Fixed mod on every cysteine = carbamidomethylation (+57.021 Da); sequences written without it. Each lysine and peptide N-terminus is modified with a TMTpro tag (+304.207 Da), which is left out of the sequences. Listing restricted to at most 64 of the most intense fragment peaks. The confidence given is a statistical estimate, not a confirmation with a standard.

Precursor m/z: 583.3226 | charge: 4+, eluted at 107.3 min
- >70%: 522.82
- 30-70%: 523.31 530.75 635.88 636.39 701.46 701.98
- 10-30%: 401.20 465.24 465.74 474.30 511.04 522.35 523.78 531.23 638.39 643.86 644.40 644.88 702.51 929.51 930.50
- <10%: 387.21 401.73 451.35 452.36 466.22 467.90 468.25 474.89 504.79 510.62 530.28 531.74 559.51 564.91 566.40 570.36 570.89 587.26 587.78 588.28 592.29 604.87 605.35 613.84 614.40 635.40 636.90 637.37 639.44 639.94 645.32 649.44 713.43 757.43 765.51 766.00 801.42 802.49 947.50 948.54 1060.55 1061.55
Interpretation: FWYQMILPPHFDK [0.99]
PTMs: only the fixed ones
Calculated mass: 2329.2579 Da
Bond coverage: 9 of 12
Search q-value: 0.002
Residues whose order the peaks leave open: F1-W2, P9-H10
Fragment matches: 451.35 (y1) | 468.25 (y9+++) | 474.30 (y5++) | 522.82 (y6++) | 530.75 (b5++) | 566.40 (y2) | 635.88 (y8++) | 638.39 (b2) | 639.44 (b2 isotope) | 643.86 (b7++) | 701.46 (y9++) | 713.43 (y3) | 765.51 (y10++) | 801.42 (b3) | 802.49 (b3 isotope) | 929.51 (b4) | 930.50 (b4 isotope) | 947.50 (y5) | 948.54 (y5 isotope) | 1060.55 (b5) | 1061.55 (b5 isotope)

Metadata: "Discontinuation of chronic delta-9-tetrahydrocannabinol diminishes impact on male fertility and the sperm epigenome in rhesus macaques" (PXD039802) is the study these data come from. The sample originates from Macaca mulatta. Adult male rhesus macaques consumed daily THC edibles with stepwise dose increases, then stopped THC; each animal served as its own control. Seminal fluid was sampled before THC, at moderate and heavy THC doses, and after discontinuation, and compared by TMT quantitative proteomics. The sample: run type: fraction series; material: seminal fluid; mixed conditions: pre-THC, moderate THC, heavy THC and post-discontinuation samples plus pooled reference. Proteolysis was carried out with trypsin. The data come from Orbitrap Fusion. Fragment tolerance: 0.5 m/z.